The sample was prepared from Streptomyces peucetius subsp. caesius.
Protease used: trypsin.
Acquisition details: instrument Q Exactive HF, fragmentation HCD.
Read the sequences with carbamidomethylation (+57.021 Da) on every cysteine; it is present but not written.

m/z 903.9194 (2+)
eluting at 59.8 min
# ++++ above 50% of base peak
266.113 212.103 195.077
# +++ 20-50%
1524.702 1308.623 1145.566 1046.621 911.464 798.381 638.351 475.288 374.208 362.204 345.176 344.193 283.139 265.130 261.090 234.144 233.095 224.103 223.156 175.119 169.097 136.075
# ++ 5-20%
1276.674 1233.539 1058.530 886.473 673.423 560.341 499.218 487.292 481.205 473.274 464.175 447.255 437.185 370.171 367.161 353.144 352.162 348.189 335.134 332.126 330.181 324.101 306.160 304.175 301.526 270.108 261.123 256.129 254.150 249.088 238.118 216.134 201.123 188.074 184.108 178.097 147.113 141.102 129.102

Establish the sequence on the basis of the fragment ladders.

Precursor m/z 903.9194 at 2+ works out to 1805.824 Da neutral mass.

From a start of water plus a proton (19.018), the y ions read from the C-terminal end:
y1 147.113: +128.095 = K
y2 234.144: +87.031 = S
y3 362.204: +128.060 = Q
y4 475.288: +113.084 = L/I
y5 638.351: +163.063 = Y
y6 798.381: +160.030 = C(+57.02)
y7 911.464: +113.083 = L/I
y8 1058.530: +147.066 = F
y9 1145.566: +87.036 = S
y10 1308.623: +163.057 = Y
y12 1524.702: +216.079 = possibly D + T, or E + S (order not shown)
From: last y ion; to: whole peptide (MH+); difference: 282.13 = residues left unassigned

From the N-terminus, the b series, with one proton (1.007) as its origin:
b2 212.103: +211.096 = possibly N + P (order not shown)
b3 283.139: +71.036 = A
b4 370.171: +87.032 = S
b5 499.218: +129.047 = E

What the steps support is [211.096 Da]ASEYSFLCYLQSK; they leave the rest open. L is written for L/I.

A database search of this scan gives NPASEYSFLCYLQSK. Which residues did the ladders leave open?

The gap of 211.096 is NP, calculated 211.096.
Peptide mass: 1805.829 Da (calculated).

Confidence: probable, 90%
Fragment annotation: 147.11 -> y1+, 234.14 -> y2+, 362.20 -> y3+, 475.29 -> y4+, 638.35 -> y5+, 798.38 -> y6+, 911.46 -> y7+, 1058.53 -> y8+, 1145.57 -> y9+, 1308.62 -> y10+, 1524.70 -> y12+, 212.10 -> b2+, 283.14 -> b3+, 370.17 -> b4+, 499.22 -> b5+, 129.10 -> y1-H2O+, 216.13 -> y2-H2O+, 344.19 -> y3-H2O+, 345.18 -> y3-NH3+, 195.08 -> b2-NH3+, 265.13 -> b3-H2O+, 266.11 -> b3-NH3+, 352.16 -> b4-H2O+, 353.14 -> b4-NH3+, 481.21 -> b5-H2O+, 184.11 -> a2+, 141.10 -> internal PA-CO, 169.10 -> internal PA, 238.12 -> internal PAS-H2O, 256.13 -> internal PAS, 324.10 -> internal CY, 437.19 -> internal LCY, 136.08 -> Y immonium
Likely interfering peptide: MEASLDDPYILIVNSK, 2+, precursor 904.46. Ions: 261.09 -> b2+, 332.13 -> b3+, 348.19 -> y3+, 447.26 -> y4+, 560.34 -> y5+, 673.42 -> y6+, 1046.62 -> y9+, 1276.67 -> y11+